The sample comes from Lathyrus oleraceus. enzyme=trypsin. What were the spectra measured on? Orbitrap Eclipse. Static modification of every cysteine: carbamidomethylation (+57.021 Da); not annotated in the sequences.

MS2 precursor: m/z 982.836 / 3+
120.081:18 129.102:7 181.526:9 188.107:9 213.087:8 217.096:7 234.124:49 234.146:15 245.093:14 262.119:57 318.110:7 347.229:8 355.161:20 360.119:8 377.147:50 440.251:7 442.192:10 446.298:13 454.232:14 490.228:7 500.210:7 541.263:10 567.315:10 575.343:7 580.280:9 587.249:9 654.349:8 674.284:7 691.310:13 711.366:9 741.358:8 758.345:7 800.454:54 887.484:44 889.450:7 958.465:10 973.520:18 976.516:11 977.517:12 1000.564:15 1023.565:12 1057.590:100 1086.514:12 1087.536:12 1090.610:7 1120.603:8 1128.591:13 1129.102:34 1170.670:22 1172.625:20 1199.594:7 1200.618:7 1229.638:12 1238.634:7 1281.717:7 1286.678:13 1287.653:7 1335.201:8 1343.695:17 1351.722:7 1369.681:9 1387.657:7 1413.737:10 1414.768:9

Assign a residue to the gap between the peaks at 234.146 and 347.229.
gap=113.083; residue=leucine or isoleucine (L/I); residue mass=113.084

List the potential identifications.
  NFDLNSPDVKQQFDQIGLSPQEVISK	99%

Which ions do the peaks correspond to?
234.146	y2+
347.229	y3+
446.298	y4+
575.343	y5+
800.454	y7+
887.484	y8+
1000.564	y9+
1057.590	y10+
1170.670	y11+
1413.737	y13+
1128.591	y20++
262.119	b2+
377.147	b3+
490.228	b4+
691.310	b6+
129.102	y1-H2O+
1281.717	y12-NH3+
245.093	b2-NH3+
360.119	b3-NH3+
587.249	b5-NH3+
674.284	b6-NH3+
234.124	a2+
213.087	internal-PD
355.161	internal-PQE
440.251	internal-PDVK
442.192	internal-SPQE
454.232	internal-PQEV
567.315	internal-PQEVI
654.349	internal-PQEVIS
120.081	Imm-F
1129.102	y20++ M+1

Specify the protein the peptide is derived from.
Protein TIC 40, chloroplastic (TIC40, Q8GT66, Pisum sativum), residues 354 to 379; number of other genes with the same peptide: 1.

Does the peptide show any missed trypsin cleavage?
1, after K10.

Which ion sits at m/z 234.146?
You are looking at y2+ at m/z 234.146, which corresponds to the last 2 residues (SK), charge 1+.